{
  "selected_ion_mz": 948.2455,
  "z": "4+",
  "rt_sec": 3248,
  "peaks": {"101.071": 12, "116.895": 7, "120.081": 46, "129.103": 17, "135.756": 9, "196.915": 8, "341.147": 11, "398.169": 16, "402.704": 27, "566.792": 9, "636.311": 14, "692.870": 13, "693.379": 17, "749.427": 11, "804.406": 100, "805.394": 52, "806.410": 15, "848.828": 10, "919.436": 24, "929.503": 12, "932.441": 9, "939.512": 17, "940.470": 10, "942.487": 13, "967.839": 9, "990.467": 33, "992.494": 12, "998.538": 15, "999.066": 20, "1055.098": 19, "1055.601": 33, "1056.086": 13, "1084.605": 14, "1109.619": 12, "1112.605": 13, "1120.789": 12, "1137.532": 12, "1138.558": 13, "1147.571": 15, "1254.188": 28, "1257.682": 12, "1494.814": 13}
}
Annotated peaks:
101.07 → imm(Q)
120.08 → imm(F)
341.15 → int. PQD
398.17 → int. GPQD
402.70 → y7++
636.31 → y5
692.87 → b13++
749.43 → b14++
804.41 → y7
919.44 → y8
939.51 → b9
990.47 → y9
998.54 → b19++
1055.10 → b20++
1055.60 → b20++ 13C
1109.62 → b11
1137.53 → y10
1138.56 → y21-NH3++
Candidates, best first:
1. FDGPPRVVALGFQLAEGKLIGPQDFFADPAFDQAR | very likely
Modified residues: none; Chemical formula: C176H261N45O49; Bond coverage: 11 of 34; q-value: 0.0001; Observed mass: 3788.953 Da

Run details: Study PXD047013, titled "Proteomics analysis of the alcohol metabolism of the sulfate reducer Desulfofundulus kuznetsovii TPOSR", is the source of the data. Sampled organism(s): Desulfofundulus sp. TPOSR. The sample: strain: TPOSR (DSM 110707); genome: GCF_011393055.1; material: cells; treatment: lactate (20 mM) as electron donor; time: mid-exponential phase. Digestion of the proteins employed trypsin. Spectra were recorded on Orbitrap Exploris 480 using HCD fragmentation.